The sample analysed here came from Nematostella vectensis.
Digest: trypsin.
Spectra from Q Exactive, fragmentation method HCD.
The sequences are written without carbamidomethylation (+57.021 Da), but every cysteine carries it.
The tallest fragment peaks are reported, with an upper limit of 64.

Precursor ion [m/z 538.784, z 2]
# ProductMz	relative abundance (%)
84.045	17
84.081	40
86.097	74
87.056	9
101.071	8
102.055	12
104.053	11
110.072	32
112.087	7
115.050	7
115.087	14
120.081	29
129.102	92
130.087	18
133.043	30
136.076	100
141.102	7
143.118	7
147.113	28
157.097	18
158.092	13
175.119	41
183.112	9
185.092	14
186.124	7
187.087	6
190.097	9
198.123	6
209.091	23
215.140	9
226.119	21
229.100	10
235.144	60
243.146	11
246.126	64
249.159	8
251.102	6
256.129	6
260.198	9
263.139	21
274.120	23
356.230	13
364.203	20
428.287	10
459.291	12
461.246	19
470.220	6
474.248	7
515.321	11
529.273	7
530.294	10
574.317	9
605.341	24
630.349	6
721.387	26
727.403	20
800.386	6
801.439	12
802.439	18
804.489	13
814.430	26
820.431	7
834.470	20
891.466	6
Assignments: {"147.113": "y1 +K", "260.198": "y2 +L", "428.287": "y4 +PA", "515.321": "y5 +S", "630.349": "y6 +D", "727.403": "y7 +P", "364.203": "y7 2+", "814.430": "y8 +S", "263.139": "b2 +VY", "129.102": "y1-H2O", "130.087": "y1-NH3", "249.159": "y5-H2O 2+", "235.144": "a2", "256.129": "SPA internal", "84.081": "imm(K-NH3)", "86.097": "imm(L/I)", "136.076": "imm(Y)"}
Best match: VYSPDSPALK
Reliability: 99%
Modified residues: none
Cleavages seen: 7 of 9
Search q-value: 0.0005
From protein: Cupin-like domain-containing protein (NEMVEDRAFT_v1g102483, A7S2W6)
Residues: 81-90
Taxon: Nematostella vectensis
Observed mass: 1075.553 Da
Order taken from the database: V1-Y2, P7-A8